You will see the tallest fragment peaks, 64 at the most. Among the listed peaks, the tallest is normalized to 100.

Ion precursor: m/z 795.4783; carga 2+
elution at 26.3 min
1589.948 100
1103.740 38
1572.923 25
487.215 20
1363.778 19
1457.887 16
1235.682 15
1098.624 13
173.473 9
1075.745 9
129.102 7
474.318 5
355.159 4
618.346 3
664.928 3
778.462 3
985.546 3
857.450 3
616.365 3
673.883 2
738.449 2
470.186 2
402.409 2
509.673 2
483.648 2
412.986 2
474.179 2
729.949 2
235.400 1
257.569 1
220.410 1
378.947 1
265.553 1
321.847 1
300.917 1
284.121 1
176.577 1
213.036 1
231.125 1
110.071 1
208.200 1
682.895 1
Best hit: LIKHLKRTIPGAEN
Confidence in the match: near certain
PTMs: none; Calculated monoisotopic mass: 1588.9413 Da; Precursor mass error: +0.5 ppm; Explained intensity: 77%; Bond coverage: 8 of 13; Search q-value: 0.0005; Source protein: Lysosomal Pro-X carboxypeptidase (PRCP, P42785); Protein positions: 157-170; Taxon: Homo sapiens; Measured neutral mass: 1588.942 Da; Stretches of unproven order: R7-I9, P10-A12
Assigned peaks: 110.07 = immonium H | 355.16 = internal-PGAE | 470.19 = y5-NH3 | 474.32 = b4-H2O | 487.22 = y5 | 618.35 = y11++ | 664.93 = b12++ | 673.88 = y12-NH3++ | 857.45 = y8 | 985.55 = y9 | 1075.75 = a9 | 1098.62 = y10 | 1103.74 = b9 | 1235.68 = y11 | 1363.78 = y12 | 1457.89 = b13 | 1589.95 = precursor

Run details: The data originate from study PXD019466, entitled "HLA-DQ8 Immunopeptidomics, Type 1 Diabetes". Sample species: Homo sapiens. Conditions of this sample: material: B lymphoblastoid cells (EBV-transformed), HLA-DQ8 immunopurified peptides; extract: anti-HLA-DQ immunoaffinity, acid elution. Digestion: none; peptides measured without protease treatment. Instrument: Orbitrap Fusion.